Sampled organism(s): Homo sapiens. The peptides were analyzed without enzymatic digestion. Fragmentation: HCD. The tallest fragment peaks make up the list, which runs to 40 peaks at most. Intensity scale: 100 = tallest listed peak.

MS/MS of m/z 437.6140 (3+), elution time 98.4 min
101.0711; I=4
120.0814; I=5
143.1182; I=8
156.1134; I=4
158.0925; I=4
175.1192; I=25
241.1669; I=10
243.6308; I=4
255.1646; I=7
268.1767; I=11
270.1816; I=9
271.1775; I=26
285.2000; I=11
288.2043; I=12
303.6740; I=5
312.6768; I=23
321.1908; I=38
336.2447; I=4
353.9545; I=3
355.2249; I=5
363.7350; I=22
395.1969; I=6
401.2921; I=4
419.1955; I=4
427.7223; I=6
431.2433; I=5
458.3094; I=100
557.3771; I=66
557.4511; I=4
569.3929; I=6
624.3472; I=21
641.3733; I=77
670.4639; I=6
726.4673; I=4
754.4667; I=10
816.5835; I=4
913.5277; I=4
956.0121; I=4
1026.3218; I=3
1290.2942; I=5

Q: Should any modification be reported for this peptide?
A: No reportable modification.

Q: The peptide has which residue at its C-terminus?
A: R (arginine).

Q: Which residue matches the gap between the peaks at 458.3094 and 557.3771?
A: Gap 99.0677: valine (V), residue mass 99.0684.

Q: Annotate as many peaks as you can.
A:
175.12 y1+
288.20 y2+
401.29 y3+
458.31 y4+
557.38 y5+
670.46 y6+
285.20 b2+
641.37 b5+
321.19 b5++
754.47 b6+
158.09 y1-NH3+
271.18 y2-NH3+
268.18 b2-NH3+
255.16 b4-NH3++
624.35 b5-NH3+
312.68 b5-NH3++
726.47 a6+
270.18 int(IVG)
101.07 immonium Q

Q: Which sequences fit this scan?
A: KRIQDIVGILR
Confidence: very strong